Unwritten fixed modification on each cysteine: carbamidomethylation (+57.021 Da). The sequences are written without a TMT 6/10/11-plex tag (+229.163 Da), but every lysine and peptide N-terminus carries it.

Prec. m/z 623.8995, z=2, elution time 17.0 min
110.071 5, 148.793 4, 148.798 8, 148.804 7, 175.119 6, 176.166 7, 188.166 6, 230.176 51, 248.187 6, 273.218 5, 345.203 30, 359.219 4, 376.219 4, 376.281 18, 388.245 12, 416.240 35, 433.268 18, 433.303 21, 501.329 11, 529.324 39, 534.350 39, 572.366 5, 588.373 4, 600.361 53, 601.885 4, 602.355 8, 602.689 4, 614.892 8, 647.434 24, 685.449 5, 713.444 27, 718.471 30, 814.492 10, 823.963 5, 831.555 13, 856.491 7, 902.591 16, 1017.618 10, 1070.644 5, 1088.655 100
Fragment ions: 376.281 y1 +K, 433.303 y2 +G, 534.350 y3 +T, 647.434 y4 +I, 718.471 y5 +A, 831.555 y6 +L, 902.591 y7 +A, 345.203 b1 +D, 416.240 b2 +A, 529.324 b3 +L, 600.361 b4 +A, 713.444 b5 +I, 814.492 b6 +T, 388.245 a2, 501.329 a3, 572.366 a4, 685.449 a5, 614.892 precursor-H2O++
Best candidate: DALAITGK
Assignment confidence: 0.99
Next best: none
PTMs: only the fixed ones
Elemental formula: C50[13C]8H101N11[15N]2O16
Monoisotopic mass: 1245.7698 Da
Error: +11.7 ppm
Intensity explained: 59%
From protein: Probable acrylyl-CoA reductase AcuI (acuI, P26646)
Measured neutral mass: 1245.784 Da
Residues whose order the peaks leave open: none

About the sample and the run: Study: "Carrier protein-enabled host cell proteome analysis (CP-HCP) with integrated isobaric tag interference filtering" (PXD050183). The origin of the sample is Escherichia coli. Sample details: strain: DH5-alpha; material: cell lysate digest; medium: LB broth. Proteins were proteolysed with trypsin. The peptide ions were fragmented by HCD; the mass spectrometer was Orbitrap Fusion.